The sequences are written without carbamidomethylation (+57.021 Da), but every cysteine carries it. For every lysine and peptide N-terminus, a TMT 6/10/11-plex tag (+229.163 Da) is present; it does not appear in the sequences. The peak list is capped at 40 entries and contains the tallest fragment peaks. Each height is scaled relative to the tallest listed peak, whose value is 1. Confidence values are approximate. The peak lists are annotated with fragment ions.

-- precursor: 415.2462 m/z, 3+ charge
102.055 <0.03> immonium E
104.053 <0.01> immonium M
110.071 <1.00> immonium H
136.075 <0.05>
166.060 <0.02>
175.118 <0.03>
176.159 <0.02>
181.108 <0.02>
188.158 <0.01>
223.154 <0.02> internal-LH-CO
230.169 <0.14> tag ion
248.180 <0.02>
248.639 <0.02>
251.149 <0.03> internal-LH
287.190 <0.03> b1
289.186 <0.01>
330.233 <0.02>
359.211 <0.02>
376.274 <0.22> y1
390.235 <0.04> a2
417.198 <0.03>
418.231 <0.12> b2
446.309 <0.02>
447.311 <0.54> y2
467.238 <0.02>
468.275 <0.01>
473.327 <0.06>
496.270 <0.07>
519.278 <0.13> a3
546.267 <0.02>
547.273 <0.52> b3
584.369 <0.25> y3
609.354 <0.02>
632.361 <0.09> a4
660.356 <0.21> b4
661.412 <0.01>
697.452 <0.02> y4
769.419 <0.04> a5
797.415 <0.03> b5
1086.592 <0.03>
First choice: GMELHAK, probability 99%
Mods: only the fixed ones
Molecular formula: C49[13C]8H96N12[15N]2O14S
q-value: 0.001
Organism: Nematostella vectensis

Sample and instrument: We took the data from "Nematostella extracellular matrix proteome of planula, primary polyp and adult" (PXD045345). Biological source: Nematostella vectensis. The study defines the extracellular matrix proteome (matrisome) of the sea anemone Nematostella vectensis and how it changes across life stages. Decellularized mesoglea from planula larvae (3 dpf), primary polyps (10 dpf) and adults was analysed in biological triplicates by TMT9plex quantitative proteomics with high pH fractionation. Recorded for this sample: material: decellularized mesoglea (extracellular matrix). The enzyme used for digestion was trypsin. Acquired on Q Exactive.